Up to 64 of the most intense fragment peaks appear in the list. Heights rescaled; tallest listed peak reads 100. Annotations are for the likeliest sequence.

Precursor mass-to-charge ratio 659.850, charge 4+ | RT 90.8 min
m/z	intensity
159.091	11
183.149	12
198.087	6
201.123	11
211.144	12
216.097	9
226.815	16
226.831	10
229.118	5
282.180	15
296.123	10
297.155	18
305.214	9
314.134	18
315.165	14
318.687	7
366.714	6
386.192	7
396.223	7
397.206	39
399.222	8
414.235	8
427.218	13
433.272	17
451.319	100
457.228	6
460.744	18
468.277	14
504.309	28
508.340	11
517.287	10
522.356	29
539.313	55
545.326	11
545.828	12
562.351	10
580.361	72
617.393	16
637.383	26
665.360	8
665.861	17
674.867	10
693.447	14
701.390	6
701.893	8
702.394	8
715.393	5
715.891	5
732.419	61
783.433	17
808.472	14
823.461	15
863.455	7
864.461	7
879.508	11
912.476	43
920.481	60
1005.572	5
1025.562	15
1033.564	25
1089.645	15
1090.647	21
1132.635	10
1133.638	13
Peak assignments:
451.319  y1
522.356  y2
637.383  y3
823.461  y4
468.277  b1
539.313  b2
783.433  b4
912.476  b5
1025.562  b6
296.123  internal PSE-H2O
314.134  internal PSE
427.218  internal EIPS
159.091  imm(W)
305.214  cleaved tag
Leading candidate: (+304.21)-YAPFEIPSEIYAQWDAK(+304.21), 99%
Mods: a TMTpro tag on the N-terminus and a TMTpro tag on K17
Elemental formula: C113[13C]14H184N22[15N]4O34
Calculated monoisotopic mass: 2635.3819 Da
Share of listed intensity explained: 33%
Backbone bonds with an ion: 9 of 16
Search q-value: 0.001
Precursor neutral mass: 2635.371 Da
Order not fixed by the main ion series: P3-F4, P7-Q13

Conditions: Protease: trypsin. The instrument in this experiment was Orbitrap Fusion Lumos.